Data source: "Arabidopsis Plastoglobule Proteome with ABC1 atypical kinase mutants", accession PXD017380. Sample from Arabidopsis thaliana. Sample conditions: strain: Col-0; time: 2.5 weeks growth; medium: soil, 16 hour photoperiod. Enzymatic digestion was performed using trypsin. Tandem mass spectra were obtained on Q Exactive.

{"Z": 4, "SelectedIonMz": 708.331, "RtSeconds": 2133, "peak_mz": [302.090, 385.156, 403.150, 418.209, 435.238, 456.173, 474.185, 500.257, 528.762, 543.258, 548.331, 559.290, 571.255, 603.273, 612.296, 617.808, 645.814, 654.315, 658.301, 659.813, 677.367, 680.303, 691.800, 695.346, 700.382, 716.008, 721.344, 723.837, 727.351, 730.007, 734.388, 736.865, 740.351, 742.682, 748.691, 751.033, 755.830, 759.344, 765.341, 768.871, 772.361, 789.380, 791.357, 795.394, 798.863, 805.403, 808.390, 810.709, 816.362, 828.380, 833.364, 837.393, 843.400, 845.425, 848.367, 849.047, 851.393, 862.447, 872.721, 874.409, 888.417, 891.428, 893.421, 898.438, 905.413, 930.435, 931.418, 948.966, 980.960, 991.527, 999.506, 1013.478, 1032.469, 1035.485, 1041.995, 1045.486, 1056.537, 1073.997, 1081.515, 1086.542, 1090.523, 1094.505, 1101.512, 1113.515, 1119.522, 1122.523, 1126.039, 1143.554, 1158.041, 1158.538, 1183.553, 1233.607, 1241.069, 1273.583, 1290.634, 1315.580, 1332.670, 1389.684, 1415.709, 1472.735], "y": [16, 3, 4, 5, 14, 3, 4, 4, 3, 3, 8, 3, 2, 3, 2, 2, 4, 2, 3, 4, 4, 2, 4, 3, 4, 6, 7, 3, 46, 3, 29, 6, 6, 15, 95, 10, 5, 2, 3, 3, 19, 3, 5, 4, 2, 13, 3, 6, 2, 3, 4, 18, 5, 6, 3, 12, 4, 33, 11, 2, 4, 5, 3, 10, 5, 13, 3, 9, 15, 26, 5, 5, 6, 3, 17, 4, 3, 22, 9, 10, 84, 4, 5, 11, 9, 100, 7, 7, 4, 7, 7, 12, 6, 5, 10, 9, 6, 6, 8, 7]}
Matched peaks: {"y3 +PYR": 435.238, "y5 +EI": 677.367, "y6 +G": 734.388, "y7 +Q": 862.447, "y8 +H[+57.0215]": 1056.537, "y8++": 528.762, "y9 +S": 1143.554, "y10 +F": 1290.634, "y10++": 645.814, "y11 +V": 1389.684, "y11++": 695.346, "y12++ +M[+15.9949]": 768.871, "y13++ +H": 837.393, "y14++ +W": 930.435, "y15++ +T": 980.960, "y15+++": 654.315, "y16++ +E": 1045.486, "y17++ +G": 1073.997, "y18++ +P": 1122.523, "y18+++": 748.691, "y19++ +A": 1158.041, "y19+++": 772.361, "y20+++ +D": 810.709, "y21+++ +D": 849.047, "y22+++ +A": 872.721, "y3-NH3": 418.209, "y7-NH3": 845.425, "y10-NH3": 1273.583, "y12-CH4SO": 1472.735, "y13-CH4SO++": 805.403, "y13-H2O++": 828.380, "y14-CH4SO++": 898.438, "y15-CH4SO++": 948.966, "y17-CH4SO++": 1041.995, "y18-CH4SO++": 1090.523, "y18-H2O++": 1113.515, "y19-CH4SO++": 1126.039, "TADD internal": 403.150, "PGETW internal": 571.255, "y19++ M+1": 1158.538}
Sequence: ITADDAPGETWHM[+15.9949]VFSH[+57.0215]QGEIPYR
Confidence: less likely
Competing matches: ITADDAPGETWH[+57.0215]M[+15.9949]VFSHQGEIPYR (less likely)
Positional isomers that this scan does not fully resolve.
Observed mass: 2829.295 Da